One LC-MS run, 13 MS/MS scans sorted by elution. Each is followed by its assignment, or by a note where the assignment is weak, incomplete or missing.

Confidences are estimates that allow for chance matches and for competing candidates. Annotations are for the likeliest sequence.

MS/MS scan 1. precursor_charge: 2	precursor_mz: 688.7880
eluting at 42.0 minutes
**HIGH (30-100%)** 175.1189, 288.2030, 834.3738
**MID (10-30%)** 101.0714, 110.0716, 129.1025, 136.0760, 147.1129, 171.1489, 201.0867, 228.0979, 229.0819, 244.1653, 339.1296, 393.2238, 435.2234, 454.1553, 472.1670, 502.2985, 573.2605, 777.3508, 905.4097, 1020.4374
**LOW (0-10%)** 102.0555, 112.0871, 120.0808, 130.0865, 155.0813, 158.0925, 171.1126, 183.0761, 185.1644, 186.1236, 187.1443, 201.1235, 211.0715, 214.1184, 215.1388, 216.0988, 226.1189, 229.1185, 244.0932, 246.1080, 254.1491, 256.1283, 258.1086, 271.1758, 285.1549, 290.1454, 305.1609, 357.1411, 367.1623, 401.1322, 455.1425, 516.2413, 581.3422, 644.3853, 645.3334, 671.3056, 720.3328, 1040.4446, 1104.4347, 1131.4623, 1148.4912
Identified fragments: [(175.1189, "y1"), (290.1454, "y2"), (516.2413, "y4"), (573.2605, "y5"), (720.3328, "y6"), (777.3508, "y7"), (834.3738, "y8"), (905.4097, "y9"), (1020.4374, "y10"), (1148.4912, "y11"), (229.0819, "b2"), (357.1411, "b3"), (472.1670, "b4"), (158.0925, "y1-NH3"), (1131.4623, "y11-NH3"), (211.0715, "b2-H2O"), (339.1296, "b3-H2O"), (454.1553, "b4-H2O"), (455.1425, "b4-NH3"), (201.0867, "a2"), (155.0813, "int(GP)"), (216.0988, "int(SQ)"), (244.0932, "int(QD)"), (101.0714, "immonium Q"), (102.0555, "immonium E"), (112.0871, "immonium R-NH3"), (120.0808, "immonium F")]
Candidate: (+26)-DSQDAGGFGPEDR
Match confidence: 0.80
Lower-ranked matches: none of these (0.20)

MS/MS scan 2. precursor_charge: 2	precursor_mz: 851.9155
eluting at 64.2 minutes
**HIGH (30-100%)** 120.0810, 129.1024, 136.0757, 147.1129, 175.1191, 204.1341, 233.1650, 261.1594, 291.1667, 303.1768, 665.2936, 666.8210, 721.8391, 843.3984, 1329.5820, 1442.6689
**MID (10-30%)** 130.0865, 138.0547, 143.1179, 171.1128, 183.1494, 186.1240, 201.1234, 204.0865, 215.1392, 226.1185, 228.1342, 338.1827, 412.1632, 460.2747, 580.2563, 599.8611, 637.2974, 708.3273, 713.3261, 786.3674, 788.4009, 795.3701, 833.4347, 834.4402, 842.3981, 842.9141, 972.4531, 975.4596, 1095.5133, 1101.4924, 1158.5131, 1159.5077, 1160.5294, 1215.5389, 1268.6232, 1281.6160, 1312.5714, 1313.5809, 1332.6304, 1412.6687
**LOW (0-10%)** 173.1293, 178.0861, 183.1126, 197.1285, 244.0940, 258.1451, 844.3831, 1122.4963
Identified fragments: [(147.1129, "y1"), (204.1341, "y2"), (291.1667, "y3"), (786.3674, "y7"), (972.4531, "y8"), (1101.4924, "y9"), (1215.5389, "y10"), (1329.5820, "y11"), (665.2936, "y11^2+"), (1442.6689, "y12"), (721.8391, "y12^2+"), (795.3701, "y13^2+"), (261.1594, "b2"), (1313.5809, "b10"), (1412.6687, "b11"), (129.1024, "y1-H2O"), (130.0865, "y1-NH3"), (186.1240, "y2-H2O"), (713.3261, "y12-NH3^2+"), (233.1650, "a2"), (842.9141, "p-H2O^2+"), (843.3984, "p-NH3^2+"), (228.1342, "int(IN)"), (244.0940, "int(NE)"), (120.0810, "immonium F")]
Candidate: IFINNEWH(cam)DSVSGK
Match confidence: 0.70
Lower-ranked matches: none of these (0.30)

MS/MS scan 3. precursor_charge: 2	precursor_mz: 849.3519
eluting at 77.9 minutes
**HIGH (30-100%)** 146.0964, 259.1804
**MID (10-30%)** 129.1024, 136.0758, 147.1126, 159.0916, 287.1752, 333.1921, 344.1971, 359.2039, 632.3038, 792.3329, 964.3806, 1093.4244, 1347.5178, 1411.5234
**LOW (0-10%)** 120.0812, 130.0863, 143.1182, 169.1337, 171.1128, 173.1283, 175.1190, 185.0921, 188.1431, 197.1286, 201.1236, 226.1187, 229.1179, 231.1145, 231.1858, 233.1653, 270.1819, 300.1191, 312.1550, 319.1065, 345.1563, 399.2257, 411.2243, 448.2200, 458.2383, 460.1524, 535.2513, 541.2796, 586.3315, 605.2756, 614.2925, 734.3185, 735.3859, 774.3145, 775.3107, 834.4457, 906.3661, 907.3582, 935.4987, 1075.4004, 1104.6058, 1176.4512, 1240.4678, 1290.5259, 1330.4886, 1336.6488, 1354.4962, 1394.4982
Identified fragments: [(147.1126, "y1"), (333.1921, "y2"), (448.2200, "y3"), (535.2513, "y4"), (632.3038, "y5"), (792.3329, "y6"), (907.3582, "y7"), (964.3806, "y8"), (1093.4244, "y9"), (1240.4678, "y10"), (1354.4962, "y11"), (1411.5234, "y12"), (287.1752, "b2"), (344.1971, "b3"), (458.2383, "b4"), (605.2756, "b5"), (734.3185, "b6"), (906.3661, "b8"), (129.1024, "y1-H2O"), (130.0863, "y1-NH3"), (614.2925, "y5-H2O"), (775.3107, "y6-NH3"), (1347.5178, "y12-CH4SO"), (1394.4982, "y12-NH3"), (541.2796, "b5-CH4SO"), (774.3145, "b7-NH3"), (259.1804, "a2"), (185.0921, "int(PS)"), (300.1191, "int(PSD)"), (319.1065, "int(GNM(ox))"), (460.1524, "int(DC(cam)PS)"), (120.0812, "immonium F"), (159.0916, "immonium W")]
Candidate: (+26)-LFGNM(ox)EGDC(cam)PSDWK
Match confidence: 0.75
Lower-ranked matches: none of these (0.25)

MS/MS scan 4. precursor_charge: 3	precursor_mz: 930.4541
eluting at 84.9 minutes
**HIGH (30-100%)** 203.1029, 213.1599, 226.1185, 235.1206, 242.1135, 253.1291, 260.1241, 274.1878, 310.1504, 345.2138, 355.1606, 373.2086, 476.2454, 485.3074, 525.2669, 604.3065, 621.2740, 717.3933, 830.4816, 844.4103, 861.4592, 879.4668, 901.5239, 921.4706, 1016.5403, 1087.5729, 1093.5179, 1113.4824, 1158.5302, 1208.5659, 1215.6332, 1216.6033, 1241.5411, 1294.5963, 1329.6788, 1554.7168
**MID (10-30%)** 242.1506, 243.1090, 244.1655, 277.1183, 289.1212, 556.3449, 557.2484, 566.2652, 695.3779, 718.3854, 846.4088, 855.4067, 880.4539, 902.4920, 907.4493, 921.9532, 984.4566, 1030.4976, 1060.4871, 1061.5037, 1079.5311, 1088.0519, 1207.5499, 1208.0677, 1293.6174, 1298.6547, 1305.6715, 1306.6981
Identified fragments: [(525.2669, "b9^2+"), (844.4103, "b15^2+"), (1061.5037, "y20-NH3^2+")]
Candidate: LGLHDNNWVLPC(cam)NGPGGGRAGREEGR at M+1
Match confidence: 0.50
Lower-ranked matches: QWYKPHYQNSGGGNGVDLSVLNEAR (0.20); none of these (0.30)
Different peptides fit this precursor.

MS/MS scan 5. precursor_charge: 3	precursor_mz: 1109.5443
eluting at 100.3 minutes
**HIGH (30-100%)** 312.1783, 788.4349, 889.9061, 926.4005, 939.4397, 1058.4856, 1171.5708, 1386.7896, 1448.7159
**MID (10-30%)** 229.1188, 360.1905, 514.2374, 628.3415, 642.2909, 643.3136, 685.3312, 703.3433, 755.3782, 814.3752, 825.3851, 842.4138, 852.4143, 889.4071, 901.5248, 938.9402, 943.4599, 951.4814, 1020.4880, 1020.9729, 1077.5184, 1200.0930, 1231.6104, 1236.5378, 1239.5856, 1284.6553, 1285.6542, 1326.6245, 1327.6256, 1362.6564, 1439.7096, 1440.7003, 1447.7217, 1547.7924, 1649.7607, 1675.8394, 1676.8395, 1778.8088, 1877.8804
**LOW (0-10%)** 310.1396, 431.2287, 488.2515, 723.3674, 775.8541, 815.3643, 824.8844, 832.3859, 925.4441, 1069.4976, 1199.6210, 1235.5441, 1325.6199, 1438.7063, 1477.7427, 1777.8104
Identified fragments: [(312.1783, "y2"), (514.2374, "y4"), (642.2909, "y5"), (755.3782, "y6"), (842.4138, "y7"), (943.4599, "y8"), (1058.4856, "y9"), (1171.5708, "y10"), (1284.6553, "y11"), (1447.7217, "y12"), (1675.8394, "y14"), (926.4005, "b7"), (1235.5441, "b10"), (824.8844, "b15^2+"), (1777.8104, "b16"), (889.4071, "b16^2+"), (938.9402, "b17^2+"), (825.3851, "y7-NH3"), (925.4441, "y8-H2O"), (229.1188, "int(VE)"), (310.1396, "int(PPD)"), (889.9061, "b16^2+ iso1"), (939.4397, "b17^2+ iso1"), (1236.5378, "b10 iso1"), (1285.6542, "y11 iso1"), (1448.7159, "y12 iso1"), (1676.8395, "y14 iso1"), (1778.8088, "b16 iso1")]
Candidate: YRADEYQPPDGGSLVEVYLLDTSIQSDHR at M+3
Match confidence: 0.99
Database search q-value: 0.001
Order not fixed by the main ion series: Y1-Q7, P8-D10, G11-V15, S26-D27, H28-R29

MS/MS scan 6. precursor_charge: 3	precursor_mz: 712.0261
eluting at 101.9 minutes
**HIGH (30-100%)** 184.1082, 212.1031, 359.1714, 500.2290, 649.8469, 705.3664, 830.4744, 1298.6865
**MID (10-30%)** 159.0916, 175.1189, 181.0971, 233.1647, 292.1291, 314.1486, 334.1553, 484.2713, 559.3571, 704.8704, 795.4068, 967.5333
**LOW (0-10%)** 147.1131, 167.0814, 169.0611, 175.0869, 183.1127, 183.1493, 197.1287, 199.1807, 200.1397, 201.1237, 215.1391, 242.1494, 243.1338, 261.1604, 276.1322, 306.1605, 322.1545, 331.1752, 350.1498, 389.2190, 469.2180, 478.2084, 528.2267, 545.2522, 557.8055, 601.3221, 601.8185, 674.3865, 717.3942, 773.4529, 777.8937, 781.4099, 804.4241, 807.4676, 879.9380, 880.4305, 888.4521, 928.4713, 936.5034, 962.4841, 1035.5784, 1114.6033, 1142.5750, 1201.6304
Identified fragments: [(175.1189, "y1"), (559.3571, "y5"), (674.3865, "y6"), (773.4529, "y7"), (830.4744, "y8"), (967.5333, "y9"), (484.2713, "y9^2+"), (1114.6033, "y10"), (557.8055, "y10^2+"), (1201.6304, "y11"), (601.3221, "y11^2+"), (1298.6865, "y12"), (649.8469, "y12^2+"), (795.4068, "y14^2+"), (888.4521, "y15^2+"), (212.1031, "b2"), (359.1714, "b3"), (545.2522, "b4"), (704.8704, "y13-H2O^2+"), (705.3664, "y13-NH3^2+"), (879.9380, "y15-NH3^2+"), (528.2267, "b4-NH3"), (184.1082, "a2"), (331.1752, "a3"), (183.1127, "int(LS-H2O)"), (201.1237, "int(LS)"), (292.1291, "int(YQ)"), (306.1605, "int(FW-CO)"), (322.1545, "int(WY-CO)"), (334.1553, "int(FW)"), (350.1498, "int(WY)"), (469.2180, "int(PSFH)"), (478.2084, "int(WYQ)"), (159.0916, "immonium W"), (601.8185, "y11^2+ iso1")]
Candidate: (+26)-ANFWYQPSFHGVDLSALR
Match confidence: 0.85
Lower-ranked matches: none of these (0.15)
Precursor error: +6.2 ppm
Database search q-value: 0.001
Order not fixed by the main ion series: A1-N2, Y5-Q6, L14-L17

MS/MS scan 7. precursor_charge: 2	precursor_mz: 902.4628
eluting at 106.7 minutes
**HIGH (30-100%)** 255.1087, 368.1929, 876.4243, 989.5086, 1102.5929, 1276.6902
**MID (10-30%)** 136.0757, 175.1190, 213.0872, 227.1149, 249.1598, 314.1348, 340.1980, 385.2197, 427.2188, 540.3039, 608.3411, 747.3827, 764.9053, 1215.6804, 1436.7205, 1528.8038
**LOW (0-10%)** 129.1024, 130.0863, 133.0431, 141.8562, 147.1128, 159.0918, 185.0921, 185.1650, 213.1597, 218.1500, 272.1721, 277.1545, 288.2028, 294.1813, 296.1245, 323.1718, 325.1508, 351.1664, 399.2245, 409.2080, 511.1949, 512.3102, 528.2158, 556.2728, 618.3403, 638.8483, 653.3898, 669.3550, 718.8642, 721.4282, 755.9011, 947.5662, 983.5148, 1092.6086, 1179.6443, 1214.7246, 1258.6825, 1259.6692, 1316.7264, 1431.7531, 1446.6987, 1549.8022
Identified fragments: [(147.1128, "y1"), (294.1813, "y2"), (608.3411, "y5"), (721.4282, "y6"), (1092.6086, "y10"), (1179.6443, "y11"), (1276.6902, "y12"), (638.8483, "y12^2+"), (1436.7205, "y13"), (718.8642, "y13^2+"), (1549.8022, "y14"), (255.1087, "b2"), (368.1929, "b3"), (129.1024, "y1-H2O"), (130.0863, "y1-NH3"), (277.1545, "y2-NH3"), (1258.6825, "y12-H2O"), (1259.6692, "y12-NH3"), (351.1664, "b3-NH3"), (511.1949, "b4-NH3"), (227.1149, "a2"), (340.1980, "a3"), (185.0921, "int(PS)"), (556.2728, "int(PSGSNI)"), (133.0431, "immonium C(cam)")]
Candidate: (+26)-NNLC(cam)PSGSNIISNLFK
Match confidence: 0.75
Lower-ranked matches: none of these (0.25)

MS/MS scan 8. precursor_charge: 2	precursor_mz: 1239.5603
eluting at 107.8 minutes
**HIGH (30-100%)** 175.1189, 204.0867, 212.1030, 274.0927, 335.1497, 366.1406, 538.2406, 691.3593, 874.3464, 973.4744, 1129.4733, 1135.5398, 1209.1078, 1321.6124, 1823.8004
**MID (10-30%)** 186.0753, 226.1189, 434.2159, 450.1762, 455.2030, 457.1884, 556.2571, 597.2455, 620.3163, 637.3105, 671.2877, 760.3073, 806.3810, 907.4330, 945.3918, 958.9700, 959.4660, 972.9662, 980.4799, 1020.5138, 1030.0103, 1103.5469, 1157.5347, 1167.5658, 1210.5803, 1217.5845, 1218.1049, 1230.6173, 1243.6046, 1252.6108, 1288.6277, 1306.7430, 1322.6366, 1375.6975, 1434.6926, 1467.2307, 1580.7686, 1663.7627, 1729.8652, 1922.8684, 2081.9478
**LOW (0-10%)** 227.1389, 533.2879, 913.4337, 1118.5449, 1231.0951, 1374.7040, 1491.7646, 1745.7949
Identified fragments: [(175.1189, "y1"), (335.1497, "y2"), (434.2159, "y3"), (533.2879, "y4"), (620.3163, "y5"), (691.3593, "y6"), (806.3810, "y7"), (907.4330, "y8"), (1020.5138, "y9"), (1135.5398, "y10"), (1321.6124, "y11"), (1434.6926, "y12"), (1663.7627, "y14"), (1823.8004, "y15"), (1922.8684, "y16"), (212.1030, "b2"), (455.2030, "b4"), (556.2571, "b5"), (538.2406, "b5-H2O"), (637.3105, "b6-H2O")]
Candidate: (+26)-GQWGTVC(cam)DNLWDLTDASVVC(cam)R
Match confidence: 0.85
Lower-ranked matches: none of these (0.15)
Precursor error: -1.7 ppm
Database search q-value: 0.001
Order not fixed by the main ion series: G1-Q2, W3-G4, D8-N9

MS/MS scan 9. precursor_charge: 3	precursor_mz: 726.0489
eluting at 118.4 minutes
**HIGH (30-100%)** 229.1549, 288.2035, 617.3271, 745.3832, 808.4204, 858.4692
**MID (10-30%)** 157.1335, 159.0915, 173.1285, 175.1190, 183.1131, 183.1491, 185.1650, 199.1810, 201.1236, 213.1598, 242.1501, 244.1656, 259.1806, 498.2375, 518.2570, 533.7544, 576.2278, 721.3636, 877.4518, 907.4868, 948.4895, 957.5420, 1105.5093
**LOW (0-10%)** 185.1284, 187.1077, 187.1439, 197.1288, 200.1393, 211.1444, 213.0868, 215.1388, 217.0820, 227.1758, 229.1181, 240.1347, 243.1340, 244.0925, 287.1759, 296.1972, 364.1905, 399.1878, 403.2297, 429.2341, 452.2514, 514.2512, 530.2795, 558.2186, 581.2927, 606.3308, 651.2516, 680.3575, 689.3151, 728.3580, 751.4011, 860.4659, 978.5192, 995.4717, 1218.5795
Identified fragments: [(175.1190, "y1"), (288.2035, "y2"), (403.2297, "y3"), (518.2570, "y4"), (617.3271, "y5"), (745.3832, "y6"), (858.4692, "y7"), (957.5420, "y8"), (201.1236, "b2"), (429.2341, "b4"), (530.2795, "b5"), (1105.5093, "b10"), (1218.5795, "b11"), (728.3580, "y6-NH3"), (364.1905, "y6-H2O^2+"), (183.1131, "b2-H2O"), (296.1972, "b3-H2O"), (173.1285, "a2"), (576.2278, "int(PDFTD)"), (689.3151, "int(PDFTDI)")]
Candidate: ISLDTPDFTDIVLQVDDIR at M+1
Match confidence: 0.99
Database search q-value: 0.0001
Order not fixed by the main ion series: I1-S2, L3-D4, P6-D10

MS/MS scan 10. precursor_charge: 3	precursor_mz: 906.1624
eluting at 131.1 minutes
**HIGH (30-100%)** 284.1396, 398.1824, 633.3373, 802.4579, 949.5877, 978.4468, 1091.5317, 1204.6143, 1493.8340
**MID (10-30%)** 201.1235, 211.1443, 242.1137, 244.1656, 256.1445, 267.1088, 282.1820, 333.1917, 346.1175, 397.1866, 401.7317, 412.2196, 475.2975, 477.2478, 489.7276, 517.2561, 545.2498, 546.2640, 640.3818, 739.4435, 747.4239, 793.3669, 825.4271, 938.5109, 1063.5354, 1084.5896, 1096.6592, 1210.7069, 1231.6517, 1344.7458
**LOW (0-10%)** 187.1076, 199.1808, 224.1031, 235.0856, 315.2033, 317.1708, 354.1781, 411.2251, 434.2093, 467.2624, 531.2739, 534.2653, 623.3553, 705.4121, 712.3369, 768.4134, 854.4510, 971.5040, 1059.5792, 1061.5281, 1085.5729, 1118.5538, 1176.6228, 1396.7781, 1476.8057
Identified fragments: none
Candidate: none found

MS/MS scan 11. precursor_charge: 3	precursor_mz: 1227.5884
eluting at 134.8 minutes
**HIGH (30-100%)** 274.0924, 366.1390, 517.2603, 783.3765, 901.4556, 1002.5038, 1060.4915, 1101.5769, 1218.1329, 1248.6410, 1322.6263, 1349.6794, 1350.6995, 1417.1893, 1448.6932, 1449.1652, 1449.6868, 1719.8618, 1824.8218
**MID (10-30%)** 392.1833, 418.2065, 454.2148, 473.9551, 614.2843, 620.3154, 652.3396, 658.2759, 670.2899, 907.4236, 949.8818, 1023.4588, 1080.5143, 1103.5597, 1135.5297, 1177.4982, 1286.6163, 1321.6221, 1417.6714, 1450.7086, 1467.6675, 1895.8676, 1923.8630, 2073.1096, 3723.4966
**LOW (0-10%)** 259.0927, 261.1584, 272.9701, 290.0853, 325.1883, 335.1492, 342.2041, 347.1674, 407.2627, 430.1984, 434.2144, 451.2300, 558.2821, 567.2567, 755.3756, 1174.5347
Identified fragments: [(347.1674, "y3"), (418.2065, "y4"), (901.4556, "y8"), (451.2300, "y8^2+"), (1002.5038, "y9"), (1101.5769, "y10"), (1248.6410, "y11"), (1349.6794, "y12"), (1719.8618, "y15"), (1448.6932, "y26^2+"), (392.1833, "b3"), (652.3396, "b5"), (783.3765, "b6"), (1895.8676, "b17-CH4SO"), (342.2041, "int(DLL)")]
Candidate: YDLLFMPPSFPFGGM(ox)ENPC(cam)LTFVTPC(cam)LLAGDR at M+2
Match confidence: 0.80
Lower-ranked matches: YDLLFMPPSFPFGGM(ox)EN(deam)PC(cam)LTFVTPC(cam)LLAGDR at M+1 (0.10)
The extra dalton could be deamidation or an isotope peak.

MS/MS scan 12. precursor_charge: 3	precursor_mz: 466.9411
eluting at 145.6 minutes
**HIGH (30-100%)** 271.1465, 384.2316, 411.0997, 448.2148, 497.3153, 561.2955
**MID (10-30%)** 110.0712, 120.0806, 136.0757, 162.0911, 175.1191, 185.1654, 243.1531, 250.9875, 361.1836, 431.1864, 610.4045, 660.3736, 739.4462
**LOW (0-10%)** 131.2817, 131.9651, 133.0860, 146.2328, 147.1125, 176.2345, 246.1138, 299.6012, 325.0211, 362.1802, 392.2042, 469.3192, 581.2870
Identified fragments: [(175.1191, "y1"), (361.1836, "y3"), (448.2148, "y4"), (561.2955, "y5"), (660.3736, "y6"), (271.1465, "b2"), (384.2316, "b3"), (497.3153, "b4"), (610.4045, "b5"), (739.4462, "b6"), (431.1864, "y4-NH3"), (243.1531, "a2"), (469.3192, "a4")]
Candidate: (+26)-LMLLLEVISGER
Match confidence: 0.90
Precursor error: +4.5 ppm
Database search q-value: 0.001
Order not fixed by the main ion series: L1-M2, G10-E11

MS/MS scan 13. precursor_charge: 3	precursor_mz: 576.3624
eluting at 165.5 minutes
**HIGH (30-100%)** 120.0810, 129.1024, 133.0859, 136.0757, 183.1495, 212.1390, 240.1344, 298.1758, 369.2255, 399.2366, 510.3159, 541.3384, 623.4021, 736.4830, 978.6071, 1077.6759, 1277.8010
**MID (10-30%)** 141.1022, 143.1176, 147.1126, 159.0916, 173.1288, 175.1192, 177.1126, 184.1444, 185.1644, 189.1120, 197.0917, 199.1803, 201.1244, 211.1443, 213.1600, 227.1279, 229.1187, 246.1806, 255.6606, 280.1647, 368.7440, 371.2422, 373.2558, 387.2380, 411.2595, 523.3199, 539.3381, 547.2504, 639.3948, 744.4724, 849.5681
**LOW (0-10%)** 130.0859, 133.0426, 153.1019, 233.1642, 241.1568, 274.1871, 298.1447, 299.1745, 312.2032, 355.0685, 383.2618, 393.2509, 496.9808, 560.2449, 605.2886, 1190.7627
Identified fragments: [(175.1192, "y1"), (274.1871, "y2"), (373.2558, "y3"), (510.3159, "y4"), (255.6606, "y4^2+"), (623.4021, "y5"), (312.2032, "y5^2+"), (736.4830, "y6"), (368.7440, "y6^2+"), (849.5681, "y7"), (978.6071, "y8"), (1077.6759, "y9"), (539.3381, "y9^2+"), (1190.7627, "y10"), (1277.8010, "y11"), (639.3948, "y11^2+"), (744.4724, "y13^2+"), (240.1344, "b2"), (212.1390, "a2"), (173.1288, "int(LS-CO)"), (183.1495, "int(PL-CO)"), (185.1644, "int(LV-CO)"), (201.1244, "int(LS)"), (211.1443, "int(PL)"), (213.1600, "int(LV)"), (229.1187, "int(VE)"), (280.1647, "int(PLS-H2O)"), (298.1758, "int(PLS)"), (411.2595, "int(PLSL)")]
Candidate: (+26)-VNPLSLVEIILHVVR
Match confidence: 0.75
Lower-ranked matches: none of these (0.25)

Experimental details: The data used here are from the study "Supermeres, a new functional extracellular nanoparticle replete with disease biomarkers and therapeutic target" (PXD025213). The specimen is from Homo sapiens. Cleaved with trypsin. Recorded with HCD fragmentation (instrument: Q Exactive Plus).